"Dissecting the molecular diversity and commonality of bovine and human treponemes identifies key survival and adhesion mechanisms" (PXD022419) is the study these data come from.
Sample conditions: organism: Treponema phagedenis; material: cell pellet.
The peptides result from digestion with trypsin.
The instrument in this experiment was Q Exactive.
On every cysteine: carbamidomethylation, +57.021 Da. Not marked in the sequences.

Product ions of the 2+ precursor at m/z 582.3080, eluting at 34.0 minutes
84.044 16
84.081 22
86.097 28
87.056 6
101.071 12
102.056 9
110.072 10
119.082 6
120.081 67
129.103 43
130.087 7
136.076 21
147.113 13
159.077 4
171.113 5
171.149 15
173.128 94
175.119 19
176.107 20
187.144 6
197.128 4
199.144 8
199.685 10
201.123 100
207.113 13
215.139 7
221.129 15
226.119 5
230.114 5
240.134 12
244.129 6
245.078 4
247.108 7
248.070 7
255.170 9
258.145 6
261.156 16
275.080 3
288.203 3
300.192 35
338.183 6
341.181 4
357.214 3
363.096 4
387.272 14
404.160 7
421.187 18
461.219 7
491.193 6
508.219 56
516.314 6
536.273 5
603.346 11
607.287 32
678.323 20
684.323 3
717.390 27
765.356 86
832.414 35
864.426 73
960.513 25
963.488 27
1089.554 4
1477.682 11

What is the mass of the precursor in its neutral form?
1162.601 Da, the result of (m/z minus 1.00728) times 2.

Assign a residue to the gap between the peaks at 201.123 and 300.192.
That is a gap of 99.069, so it matches valine (V) (residue mass 99.068).

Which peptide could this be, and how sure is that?
SLVVSAVSCNK - 0.99

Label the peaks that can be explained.
84.081 Imm-K-17
86.097 Imm-L/I
87.056 Imm-N
129.103 y1-18
130.087 y1-17
147.113 y1
159.077 int(SA)
171.113 int(AV)
171.149 int(VV-28)
173.128 a2
199.144 int(VV)
201.123 b2
240.134 int(VSA-18)
244.129 y2-17
248.070 int(SC)
258.145 int(VSA)
261.156 y2
275.080 int(CN)
300.192 b3
357.214 int(VVSA)
404.160 y3-17
421.187 y3
491.193 y4-17
508.219 y4
607.287 y5
678.323 y6
765.356 y7
864.426 y8
963.488 y9

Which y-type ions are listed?
y1, y2, y3, y4, y5, y6, y7, y8 and y9.

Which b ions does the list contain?
b2 and b3.